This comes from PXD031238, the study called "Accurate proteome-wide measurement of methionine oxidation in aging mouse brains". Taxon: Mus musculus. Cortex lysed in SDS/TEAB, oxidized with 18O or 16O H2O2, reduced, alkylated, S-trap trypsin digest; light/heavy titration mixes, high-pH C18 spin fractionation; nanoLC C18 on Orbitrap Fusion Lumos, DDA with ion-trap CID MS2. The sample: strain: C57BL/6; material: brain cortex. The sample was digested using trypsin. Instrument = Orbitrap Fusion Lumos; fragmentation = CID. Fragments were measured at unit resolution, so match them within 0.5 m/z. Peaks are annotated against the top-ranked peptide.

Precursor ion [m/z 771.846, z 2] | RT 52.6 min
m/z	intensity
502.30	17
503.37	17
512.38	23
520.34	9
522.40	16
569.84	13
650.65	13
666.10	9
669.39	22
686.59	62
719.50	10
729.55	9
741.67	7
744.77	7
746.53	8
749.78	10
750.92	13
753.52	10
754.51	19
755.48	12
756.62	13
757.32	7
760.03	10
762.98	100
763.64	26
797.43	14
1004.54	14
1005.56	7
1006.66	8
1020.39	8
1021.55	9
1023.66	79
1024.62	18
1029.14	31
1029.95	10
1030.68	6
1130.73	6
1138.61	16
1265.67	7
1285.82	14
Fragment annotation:
| m/z | ion |
|---|---|
| 762.98 | precursor-H2O++ |
| 1023.66 | y8 |
| 512.38 | y8++ |
| 669.39 | y5 |
| 1024.62 | y8 isotope |
| 502.30 | b4-H2O |
| 1138.61 | y9 |
| 522.40 | y4 |
| 797.43 | y6 |
| 1004.54 | b8-NH3 |
| 1285.82 | y10 |
| 569.84 | y9++ |
| 1021.55 | b8 |
| 520.34 | b4 |
| 1006.66 | y8-NH3 |
| 746.53 | b6 |
| 1265.67 | b10-NH3 |
Possible identities: {"QEFDPEQFNFNK": "99%"}
Molecular formula: C70H95N17O23; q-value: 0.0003; From protein: GDP-D-glucose phosphorylase 1 (Gdpgp1, Q3TLS3); Protein's organism: Mus musculus; Neutral mass: 1541.677 Da